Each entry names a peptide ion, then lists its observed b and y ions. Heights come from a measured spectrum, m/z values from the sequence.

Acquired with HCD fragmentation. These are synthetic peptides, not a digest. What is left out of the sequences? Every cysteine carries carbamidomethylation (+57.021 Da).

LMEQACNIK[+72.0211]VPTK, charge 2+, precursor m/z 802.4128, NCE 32
147.1128 ... 19 <y1>
245.1318 ... 26 <b2>
248.1605 ... 9 <y2>
345.2133 ... 100 <y3>
374.1744 ... 12 <b3>
436.2660 ... 1 <y7(2+)>
444.2816 ... 23 <y4>
502.2330 ... 2 <b4>
573.2701 ... 5 <b5>
644.3978 ... 26 <y5>
678.8361 ... 1 <b11(2+)>
745.8707 ... 1 <y12(2+)>
757.4818 ... 5 <y6>
871.5247 ... 11 <y7>
1160.5438 ... 2 <b9>

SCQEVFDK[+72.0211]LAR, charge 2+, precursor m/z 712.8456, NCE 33
175.1190 ... 49 <y1>
246.1561 ... 16 <y2>
359.2401 ... 12 <y3>
533.7291 ... 4 <b8(2+)>
559.3562 ... 40 <y4>
674.3832 ... 30 <y5>
821.4516 ... 100 <y6>
920.5200 ... 71 <y7>
1049.5626 ... 61 <y8>
1177.6212 ... 56 <y9>

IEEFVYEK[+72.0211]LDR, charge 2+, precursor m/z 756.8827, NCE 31
175.1190 ... 66 <y1>
243.1339 ... 100 <b2>
290.1459 ... 22 <y2>
372.1765 ... 49 <b3>
403.2299 ... 12 <y3>
448.2296 ... 11 <y6(2+)>
519.2449 ... 12 <b4>
603.3461 ... 26 <y4>
732.3887 ... 41 <y5>
895.4520 ... 97 <y6>
910.4193 ... 1 <b7>
994.5204 ... 53 <y7>
1110.5354 ... 3 <b8>
1141.5887 ... 42 <y8>
1270.6313 ... 25 <y9>
1399.6740 ... 27 <y10>

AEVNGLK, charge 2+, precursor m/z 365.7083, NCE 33
147.1128 ... 53 <y1>
201.0870 ... 51 <b2>
260.1969 ... 7 <y2>
317.2183 ... 4 <y3>
530.3297 ... 100 <y5>
659.3723 ... 26 <y6>

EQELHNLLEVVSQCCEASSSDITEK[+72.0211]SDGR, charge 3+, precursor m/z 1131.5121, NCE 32
175.1190 ... 59 <y1>
232.1404 ... 24 <y2>
258.1085 ... 19 <b2>
347.1674 ... 35 <y3>
376.1721 ... 17 <b6(2+)>
434.1994 ... 94 <y4>
489.2485 ... 3 <y8(2+)>
553.7775 ... 22 <b9(2+)>
634.3155 ... 100 <y5>
751.3369 ... 12 <b6>
760.3912 ... 10 <b13(2+)>
763.3581 ... 64 <y6>
864.4058 ... 98 <y7>
920.4218 ... 24 <b15(2+)>
1092.5167 ... 16 <y9>
1106.5476 ... 21 <b9>
1179.5488 ... 30 <y10>
1205.6161 ... 65 <b10>
1266.5808 ... 15 <y11>
1304.6844 ... 48 <b11>
1353.6128 ... 34 <y12>
1391.7166 ... 14 <b12>
1424.6499 ... 11 <y13>
1519.7751 ... 13 <b13>
1523.6844 ... 12 <b26(2+)>
1553.6925 ... 14 <y14>

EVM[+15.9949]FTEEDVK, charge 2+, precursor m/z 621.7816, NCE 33
147.1128 ... 40 <y1>
229.1183 ... 17 <b2>
246.1812 ... 84 <y2>
361.2082 ... 18 <y3>
376.1537 ... 14 <b3>
490.2508 ... 27 <y4>
507.7260 ... 6 <y8(2+)>
619.2933 ... 37 <y5>
624.2698 ... 1 <b5>
720.3410 ... 90 <y6>
867.4094 ... 100 <y7>
1014.4448 ... 32 <y8>

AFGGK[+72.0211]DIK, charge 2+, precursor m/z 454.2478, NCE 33
147.1128 ... 16 <y1>
219.1128 ... 10 <b2>
260.1969 ... 24 <y2>
276.1343 ... 1 <b3>
288.1736 ... 1 <y4(2+)>
316.6843 ... 1 <y5(2+)>
333.1557 ... 1 <b4>
345.1951 ... 1 <y6(2+)>
375.2238 ... 8 <y3>
418.7292 ... 3 <y7(2+)>
575.3399 ... 4 <y4>
632.3614 ... 11 <y5>
648.2988 ... 1 <b6>
689.3828 ... 100 <y6>
836.4512 ... 8 <y7>

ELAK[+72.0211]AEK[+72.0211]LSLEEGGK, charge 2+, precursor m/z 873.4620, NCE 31
147.1128 ... 66 <y1>
204.1343 ... 1 <y2>
243.1339 ... 9 <b2>
261.1557 ... 5 <y3>
314.1711 ... 4 <b3>
390.1983 ... 1 <y4>
516.7822 ... 9 <y9(2+)>
557.8032 ... 1 <b9(2+)>
585.3243 ... 2 <b5>
632.3250 ... 57 <y6>
714.3668 ... 15 <b6>
719.3570 ... 5 <y7>
752.3987 ... 1 <y13(2+)>
800.4092 ... 2 <b14(2+)>
832.4411 ... 100 <y8>
914.4829 ... 9 <b7>
1032.5571 ... 79 <y9>
1114.5990 ... 5 <b9>
1161.5997 ... 1 <y10>
1485.7683 ... 1 <b12>

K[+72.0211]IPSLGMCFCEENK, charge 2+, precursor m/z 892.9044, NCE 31
147.1128 ... 59 <y1>
261.1557 ... 23 <y2>
314.2074 ... 100 <b2>
390.1983 ... 19 <y3>
411.2602 ... 10 <b3>
498.2922 ... 7 <b4>
519.2409 ... 19 <y4>
553.7723 ... 9 <b9(2+)>
559.2092 ... 4 <y8(2+)>
644.2620 ... 4 <y10(2+)>
668.3978 ... 3 <b6>
736.3044 ... 26 <y12(2+)>
799.4382 ... 5 <b7>
819.8517 ... 5 <b13(2+)>
1174.4326 ... 2 <y9>
1266.5680 ... 2 <b10>
1374.5487 ... 1 <y11>
1471.6014 ... 1 <y12>
1638.6960 ... 1 <b13>

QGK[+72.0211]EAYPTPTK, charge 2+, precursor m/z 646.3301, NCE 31
147.1128 ... 39 <y1>
186.0873 ... 12 <b2>
248.1605 ... 12 <y2>
345.2133 ... 100 <y3>
386.2034 ... 13 <b3>
446.2609 ... 10 <y4>
515.2460 ... 9 <b4>
543.3137 ... 69 <y5>
553.7900 ... 2 <y9(2+)>
706.3770 ... 29 <y6>
749.3464 ... 3 <b6>
777.4141 ... 32 <y7>
906.4567 ... 28 <y8>
947.4469 ... 3 <b8>
1106.5729 ... 5 <y9>
1163.5942 ... 12 <y10>

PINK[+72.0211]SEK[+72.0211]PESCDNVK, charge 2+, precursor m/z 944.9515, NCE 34
147.1128 ... 23 <y1>
211.1441 ... 48 <b2>
246.1812 ... 6 <y2>
325.1870 ... 100 <b3>
360.2242 ... 22 <y3>
471.2505 ... 69 <b7(2+)>
475.2511 ... 22 <y4>
525.3031 ... 40 <b4>
612.3351 ... 26 <b5>
741.3777 ... 22 <b6>
941.4938 ... 31 <b7>

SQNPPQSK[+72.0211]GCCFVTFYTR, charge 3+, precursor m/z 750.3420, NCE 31
175.1190 ... 11 <y1>
216.0979 ... 90 <b2>
220.1186 ... 1 <y3(2+)>
276.1666 ... 15 <y2>
293.6528 ... 1 <y4(2+)>
330.1408 ... 29 <b3>
427.1936 ... 4 <b4>
439.2299 ... 25 <y3>
470.2302 ... 2 <b8(2+)>
498.7409 ... 6 <b9(2+)>
524.2463 ... 4 <b5>
547.2604 ... 1 <y8(2+)>
586.2984 ... 29 <y4>
652.3049 ... 13 <b6>
687.3461 ... 100 <y5>
739.3369 ... 9 <b7>
786.4145 ... 48 <y6>
832.3638 ... 1 <b14(2+)>
911.9162 ... 1 <y14(2+)>
933.4828 ... 30 <y7>
939.4531 ... 7 <b8>
960.4426 ... 2 <y15(2+)>
987.4297 ... 3 <b16(2+)>
996.4745 ... 4 <b9>
1017.4641 ... 32 <y16(2+)>
1037.9535 ... 1 <b17(2+)>
1081.4933 ... 1 <y17(2+)>
1253.5442 ... 1 <y9>

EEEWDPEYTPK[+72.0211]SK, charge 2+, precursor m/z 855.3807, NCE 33
147.1128 ... 4 <y1>
234.1448 ... 6 <y2>
259.0925 ... 25 <b2>
388.1351 ... 17 <b3>
434.2609 ... 8 <y3>
511.2637 ... 8 <y8(2+)>
531.3137 ... 100 <y4>
568.7772 ... 1 <y9(2+)>
574.2144 ... 2 <b4>
632.3614 ... 22 <y5>
689.2413 ... 3 <b5>
795.4247 ... 17 <y6>
924.4673 ... 7 <y7>
1021.5201 ... 78 <y8>
1078.4000 ... 1 <b8>
1136.5470 ... 15 <y9>
1322.6263 ... 4 <y10>
1451.6689 ... 2 <y11>

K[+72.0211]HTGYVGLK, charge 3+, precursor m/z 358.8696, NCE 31
147.1128 ... 83 <y1>
169.5948 ... 2 <b2(2+)>
208.6470 ... 8 <y4(2+)>
220.1186 ... 2 <b3(2+)>
248.6293 ... 1 <b4(2+)>
260.1969 ... 16 <y2>
317.2183 ... 100 <y3>
338.1823 ... 32 <b2>
416.2867 ... 34 <y4>
437.7427 ... 2 <y8(2+)>
439.2299 ... 8 <b3>
496.2514 ... 21 <b4>
579.3501 ... 3 <y5>
636.3715 ... 2 <y6>
659.3148 ... 36 <b5>
737.4192 ... 1 <y7>
758.3832 ... 1 <b6>